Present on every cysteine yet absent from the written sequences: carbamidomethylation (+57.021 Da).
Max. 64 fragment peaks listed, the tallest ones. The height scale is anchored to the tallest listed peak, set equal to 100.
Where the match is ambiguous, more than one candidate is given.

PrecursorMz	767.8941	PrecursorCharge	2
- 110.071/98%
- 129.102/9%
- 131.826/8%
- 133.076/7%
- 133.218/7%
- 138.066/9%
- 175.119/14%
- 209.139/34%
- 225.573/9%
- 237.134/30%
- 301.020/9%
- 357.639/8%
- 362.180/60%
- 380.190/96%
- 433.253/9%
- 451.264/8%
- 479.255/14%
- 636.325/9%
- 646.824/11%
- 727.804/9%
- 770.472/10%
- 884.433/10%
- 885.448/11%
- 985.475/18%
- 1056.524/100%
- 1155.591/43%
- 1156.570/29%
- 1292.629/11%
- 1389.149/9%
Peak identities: imm. H = 110.071, y_1 = 175.119, internal-HV-CO = 209.139, internal-HV = 237.134, b_3-H2O = 362.180, b_3 = 380.190, a_4 = 451.264, b_4 = 479.255, y_6 = 636.325, y_12++ = 646.824, y_8 = 884.433, y_9 = 985.475, y_10 = 1056.524, y_11 = 1155.591, y_12 = 1292.629
Hits:
- EIHVATFTSSSTVR	90%
Modifications: none; Molecular formula: C66H107N19O23; Calculated monoisotopic mass: 1533.7787 Da; Precursor mass error: -3.3 ppm; Share of listed intensity explained: 80%; Bond coverage: 7 of 13; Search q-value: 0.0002; Protein: uroporphyrinogen-III C-methyltransferase (hemD, A0A0K2GBE6); Position in protein: 437-450; Taxon: Nitrospira moscoviensis; Precursor neutral mass: 1533.774 Da; Order taken from the database: E1-I2, F7-T8, S9-V13

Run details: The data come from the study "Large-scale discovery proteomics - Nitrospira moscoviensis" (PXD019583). Species: Nitrospira moscoviensis. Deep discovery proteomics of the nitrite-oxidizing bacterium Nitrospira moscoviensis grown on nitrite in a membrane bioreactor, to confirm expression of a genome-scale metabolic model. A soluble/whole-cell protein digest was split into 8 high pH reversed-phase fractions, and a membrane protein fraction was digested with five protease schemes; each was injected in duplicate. Sample details: run type: fraction series; strain: M-1; genome: NZ_CP011801.1; material: cells; medium: NOB mineral salts medium with nitrite; setting: membrane bioreactor, steady state; extract: soluble protein fraction, high pH reversed-phase fractionated; fraction: high pH fraction 5. Digested with trypsin. Source instrument: Q Exactive.